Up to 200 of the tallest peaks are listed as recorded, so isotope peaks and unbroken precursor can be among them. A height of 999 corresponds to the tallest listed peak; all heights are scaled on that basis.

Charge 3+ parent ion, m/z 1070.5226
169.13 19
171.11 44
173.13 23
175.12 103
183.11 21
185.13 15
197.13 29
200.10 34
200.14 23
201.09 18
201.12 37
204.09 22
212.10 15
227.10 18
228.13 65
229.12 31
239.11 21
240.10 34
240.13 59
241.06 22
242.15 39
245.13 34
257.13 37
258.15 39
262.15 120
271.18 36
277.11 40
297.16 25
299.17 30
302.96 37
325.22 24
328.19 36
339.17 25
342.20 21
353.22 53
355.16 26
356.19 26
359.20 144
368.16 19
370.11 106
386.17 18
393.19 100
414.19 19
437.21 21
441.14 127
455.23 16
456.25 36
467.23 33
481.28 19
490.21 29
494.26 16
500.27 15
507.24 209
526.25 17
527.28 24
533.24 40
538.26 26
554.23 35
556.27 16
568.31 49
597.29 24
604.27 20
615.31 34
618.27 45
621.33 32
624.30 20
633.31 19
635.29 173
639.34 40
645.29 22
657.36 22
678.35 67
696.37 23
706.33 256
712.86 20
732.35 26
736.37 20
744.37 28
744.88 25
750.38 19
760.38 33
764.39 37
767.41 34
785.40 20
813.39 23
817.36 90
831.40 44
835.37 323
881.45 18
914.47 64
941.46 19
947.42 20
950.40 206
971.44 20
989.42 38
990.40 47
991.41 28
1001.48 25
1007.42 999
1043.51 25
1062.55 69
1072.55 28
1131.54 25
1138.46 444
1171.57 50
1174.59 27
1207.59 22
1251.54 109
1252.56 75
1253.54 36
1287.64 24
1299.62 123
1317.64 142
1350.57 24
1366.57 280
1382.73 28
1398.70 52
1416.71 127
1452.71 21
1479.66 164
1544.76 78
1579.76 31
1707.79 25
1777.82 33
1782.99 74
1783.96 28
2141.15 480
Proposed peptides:
1. GLSIGGTAGAFEQQVAGAVLDLM(ox)GDEAQNMSR, 0.90
PTMs: oxidation on M23
Elemental formula: C133H217N39O49S2
Precursor error: +10.3 ppm
Bonds covered: 15 of 31
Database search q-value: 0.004
Stretches of unproven order: G1-L2, I4-A8, G9-Q14, A16-G17, A18-M23
Explained peaks: 171.11 -> b2, 173.13 -> int LS-CO, 175.12 -> y1, 183.11 -> int LS-H2O, 200.10 -> int AQ, 200.14 -> int QV-CO, 201.09 -> int EA, 201.12 -> int LS, 228.13 -> int QV, 229.12 -> int LD, 240.13 -> b3-H2O, 245.13 -> y2-NH3, 257.13 -> int QQ, 258.15 -> b3, 262.15 -> y2, 299.17 -> int QVA, 328.19 -> int VLD, 342.20 -> int LDL, 353.22 -> b4-H2O, 356.19 -> int QQV, 393.19 -> y3, 490.21 -> y4-NH3, 507.24 -> y4, 533.24 -> int FEQQ, 568.31 -> b7-H2O, 618.27 -> y5-NH3, 635.29 -> y5, 639.34 -> b8-H2O, 657.36 -> b8, 696.37 -> b9-H2O, 706.33 -> y6, 767.41 -> b10-H2O, 817.36 -> y7-H2O, 835.37 -> y7, 914.47 -> b11-H2O, 950.40 -> y8, 989.42 -> y9-H2O, 990.40 -> y9-NH3, 1007.42 -> y9, 1043.51 -> b12-H2O, 1171.57 -> b13-H2O, 1299.62 -> b14-H2O, 1317.64 -> b14, 1398.70 -> b15-H2O, 1416.71 -> b15, 1544.76 -> b17

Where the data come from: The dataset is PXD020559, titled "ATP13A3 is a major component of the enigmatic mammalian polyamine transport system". Derived from Cricetulus griseus. The sample: strain: CHO cells; material: cells; extract: membrane fraction. Proteolysis: trypsin. For these measurements the instrument was Q Exactive HF. These are deconvoluted peaks, so an ion of higher charge, the precursor included, can appear at its 1+ m/z.